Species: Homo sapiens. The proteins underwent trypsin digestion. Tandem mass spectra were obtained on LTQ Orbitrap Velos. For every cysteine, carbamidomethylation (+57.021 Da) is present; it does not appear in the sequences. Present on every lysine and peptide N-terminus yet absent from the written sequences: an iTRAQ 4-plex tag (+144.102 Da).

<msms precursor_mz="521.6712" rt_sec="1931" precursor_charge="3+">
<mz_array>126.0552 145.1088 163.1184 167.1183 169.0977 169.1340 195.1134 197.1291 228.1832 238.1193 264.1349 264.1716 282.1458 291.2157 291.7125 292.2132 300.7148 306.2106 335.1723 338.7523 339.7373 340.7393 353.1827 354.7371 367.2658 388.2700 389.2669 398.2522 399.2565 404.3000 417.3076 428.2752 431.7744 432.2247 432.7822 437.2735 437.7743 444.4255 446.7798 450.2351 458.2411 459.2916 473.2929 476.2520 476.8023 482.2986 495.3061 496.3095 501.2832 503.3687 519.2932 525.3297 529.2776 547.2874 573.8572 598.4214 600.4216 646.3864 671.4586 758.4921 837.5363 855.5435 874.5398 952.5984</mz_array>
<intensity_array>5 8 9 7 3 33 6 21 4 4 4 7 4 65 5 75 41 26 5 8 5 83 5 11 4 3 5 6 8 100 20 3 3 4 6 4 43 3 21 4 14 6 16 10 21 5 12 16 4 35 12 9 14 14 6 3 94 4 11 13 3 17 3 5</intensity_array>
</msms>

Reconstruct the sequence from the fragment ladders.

The precursor is at m/z 521.6712, its charge is 3+, and its neutral mass is 1561.992 Da.

y series, read from the C-terminus, beginning at water plus a proton (19.018):
y1 291.2157: +272.1979 = K(+144.10)
y2 404.3000: +113.0843 = L/I
y3 503.3687: +99.0687 = V
y4 600.4216: +97.0529 = P
y5 671.4586: +71.0370 = A
y6 758.4921: +87.0335 = S
y7 855.5435: +97.0514 = P
y8 952.5984: +97.0549 = P
Mass difference, last y ion to MH+: 610.40 = an unassigned stretch

So far the sequence reads <gap 610.40>PPSAPVLK, with masses in place of the unread parts. L = Leu or Ile.

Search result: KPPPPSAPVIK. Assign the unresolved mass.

[iTRAQ4plex]-K[iTRAQ4plex]PP accounts for the 610.40 gap (calc. 610.405).
Whole peptide: calculated 1561.992 Da, measured 1561.992.

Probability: 99%
Peak annotations: y1 +K 291.22 | y2 +I 404.30 | y3 +V 503.37 | y4 +P 600.42 | y4 2+ 300.71 | y5 +A 671.46 | y6 +S 758.49 | y7 +P 855.54 | y7 2+ 428.28 | y8 +P 952.60 | y8 2+ 476.80 | y9 2+ +P 525.33 | y10 2+ +P 573.86 | b1 +K 417.31 | b3 2+ +PP 306.21 | b4 2+ +P 354.74 | b6 2+ +PS 446.78 | b7 2+ +A 482.30 | y7-H2O 837.54 | b6-H2O 874.54 | b6-H2O 2+ 437.77 | b7-H2O 2+ 473.29 | internal PP-CO 167.12 | internal AP 169.10 | internal PV-CO 169.13 | internal PP 195.11 | internal PV 197.13 | internal PPS-H2O 264.13 | internal PPS 282.15 | internal PPSA 353.18 | internal PPPSA 450.24 | internal PPPPS 476.25 | internal PPPPSA 547.29 | whole tag 145.11